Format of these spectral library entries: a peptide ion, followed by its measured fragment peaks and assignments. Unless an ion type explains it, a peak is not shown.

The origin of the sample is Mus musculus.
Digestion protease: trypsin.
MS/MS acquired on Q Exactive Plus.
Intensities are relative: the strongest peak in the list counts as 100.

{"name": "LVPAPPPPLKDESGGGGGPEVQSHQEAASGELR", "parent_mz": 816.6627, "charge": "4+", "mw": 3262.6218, "mz_values": [288.202, 310.213, 546.598, 561.294, 592.783, 632.338, 697.338, 703.367, 706.345, 819.391, 832.411, 864.750, 876.428, 897.095, 929.453, 929.780, 960.481, 961.797, 961.950, 985.479, 1005.466, 1345.144, 1345.643], "intensity_values": [29, 7, 10, 10, 12, 10, 47, 9, 12, 33, 23, 10, 30, 79, 42, 100, 27, 86, 12, 8, 9, 10, 26], "label": ["y2", "b3", "y15+++", "y5", "y11++", "y6", "y13-H2O++", "y7", "y13++", "y15++", "y8", "y26+++", "y17++", "y27+++", "y28+++", "y28+++ isotope", "y9", "y29+++", "y20++", "y30+++", "y21++", "y27++", "y27++ isotope"]}
Confidence: very high

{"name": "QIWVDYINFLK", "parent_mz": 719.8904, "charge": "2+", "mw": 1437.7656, "mz_values": [120.081, 129.102, 130.086, 136.076, 147.113, 159.091, 214.154, 224.139, 228.133, 242.149, 260.197, 262.118, 279.097, 375.203, 401.183, 407.265, 410.219, 411.202, 428.227, 509.287, 510.270, 521.311, 624.310, 625.302, 634.393, 787.377, 797.460, 900.452, 912.479, 1011.549, 1015.488, 1161.572, 1197.628], "intensity_values": [38, 14, 4, 15, 18, 84, 100, 30, 8, 35, 16, 6, 5, 12, 7, 16, 5, 24, 4, 6, 5, 31, 6, 4, 7, 7, 24, 4, 45, 29, 5, 14, 31], "label": ["imm(F)", "y1-H2O", "y1-NH3", "imm(Y)", "y1", "imm(W)", "a2", "b2-H2O", "int. IN", "b2", "y2", "int. NF", "int. DY", "int. INF", "int. WVD", "y3", "b3-H2O", "b3-NH3", "b3", "b4-H2O", "b4-NH3", "y4", "b5-H2O", "b5-NH3", "y5", "b6-H2O", "y6", "b7-H2O", "y7", "y8", "b8-NH3", "b9-H2O", "y9"]}
Confidence: very high

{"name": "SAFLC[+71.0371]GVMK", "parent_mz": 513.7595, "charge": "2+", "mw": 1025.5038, "mz_values": [72.081, 84.081, 86.097, 104.053, 120.081, 129.102, 130.086, 131.081, 147.112, 157.097, 159.076, 191.118, 219.112, 232.075, 233.164, 260.143, 261.124, 261.159, 278.152, 288.137, 306.144, 331.143, 345.157, 361.191, 377.222, 416.232, 434.242, 444.229, 462.184, 608.288, 721.371, 868.444], "intensity_values": [8, 9, 39, 4, 100, 11, 6, 57, 13, 1, 24, 4, 1, 4, 21, 4, 6, 3, 16, 5, 9, 21, 5, 3, 3, 2, 13, 5, 4, 46, 32, 17], "label": ["imm(V)", "imm(K-NH3)", "imm(L/I)", "imm(M)", "imm(F)", "y1-H2O", "y1-NH3", "a2", "y1", "int. GV", "b2", "int. AF-CO", "int. AF", "int. C[+71.0371]G", "int. FL-CO", "y2-H2O", "y2-NH3", "int. FL", "y2", "b3-H2O", "b3", "int. C[+71.0371]GV", "int. LC[+71.0371]G", "y6++", "y3", "y4-H2O", "y4", "int. LC[+71.0371]GV", "int. C[+71.0371]GVM", "y5", "y6", "y7"]}
Confidence: high